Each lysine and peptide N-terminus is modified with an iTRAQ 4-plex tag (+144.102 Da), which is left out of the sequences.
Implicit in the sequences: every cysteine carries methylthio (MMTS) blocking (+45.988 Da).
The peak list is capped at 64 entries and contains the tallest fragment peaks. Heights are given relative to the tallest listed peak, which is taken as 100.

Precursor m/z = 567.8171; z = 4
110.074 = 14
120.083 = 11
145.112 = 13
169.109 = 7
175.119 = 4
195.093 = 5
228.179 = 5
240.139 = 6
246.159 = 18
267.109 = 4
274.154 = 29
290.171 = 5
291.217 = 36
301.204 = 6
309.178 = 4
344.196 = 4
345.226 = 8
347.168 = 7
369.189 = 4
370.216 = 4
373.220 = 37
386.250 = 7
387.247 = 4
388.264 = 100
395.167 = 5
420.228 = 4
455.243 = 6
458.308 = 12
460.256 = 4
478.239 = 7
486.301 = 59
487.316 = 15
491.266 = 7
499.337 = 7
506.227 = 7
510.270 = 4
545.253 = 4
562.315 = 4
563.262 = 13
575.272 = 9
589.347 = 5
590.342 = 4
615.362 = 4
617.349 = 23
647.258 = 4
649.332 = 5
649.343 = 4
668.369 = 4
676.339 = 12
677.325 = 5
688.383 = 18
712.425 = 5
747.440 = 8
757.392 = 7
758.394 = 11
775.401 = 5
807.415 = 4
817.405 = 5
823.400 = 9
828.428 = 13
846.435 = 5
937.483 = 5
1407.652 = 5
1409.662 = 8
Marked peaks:
y1 +K 291.217
y2 +P 388.264
y13^2 747.440
b1 +E 274.154
b2 +V 373.220
b3 +L 486.301
b4 +M 617.349
b5 +A 688.383
b6 +S 775.401
b7 +A 846.435
b12^2 676.339
b6-H2O 757.392
b7-H2O 828.428
a1 246.159
a2 345.226
a3 458.308
a4 589.347
internal-EH 267.109
internal-AEHG 395.167
internal-HGLF 455.243
F immonium 120.083
Hits:
* EVLMASAPAAEHGLFLVPK - high, 99%
Mods: only the fixed ones; Theoretical neutral mass: 2267.2591 Da; Precursor mass error: -8.7 ppm; Cleavages seen: 10 of 18; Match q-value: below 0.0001; Protein: Aspartyl/glutamyl-tRNA(Asn/Gln) amidotransferase subunit C (gatC, B5EKF7); Location: 74-92; Species: Acidithiobacillus ferrooxidans; Order taken from the database: P8-H12, G13-V17

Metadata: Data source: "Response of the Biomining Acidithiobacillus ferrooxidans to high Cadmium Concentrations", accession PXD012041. Species sampled: Acidithiobacillus ferrooxidans ATCC 53993. Sample conditions: strain: ATCC 53993; material: cells; itraq mix: control (114), adapted to 100 mM CdSO4 (115), 60 min shock in 75 mM CdSO4 (116). enzyme=trypsin. Mass spectrometer used: TripleTOF 5600.